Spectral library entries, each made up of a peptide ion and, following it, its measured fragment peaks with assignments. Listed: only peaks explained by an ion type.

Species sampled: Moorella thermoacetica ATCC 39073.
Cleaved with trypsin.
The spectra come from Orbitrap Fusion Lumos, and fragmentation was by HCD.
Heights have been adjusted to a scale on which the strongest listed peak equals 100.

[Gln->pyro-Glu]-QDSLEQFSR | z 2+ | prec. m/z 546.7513
[120.081] 66 imm F
[175.119] 59 y1
[409.223] 45 y3
[537.278] 96 y4
[666.321] 100 y5
How sure: very strong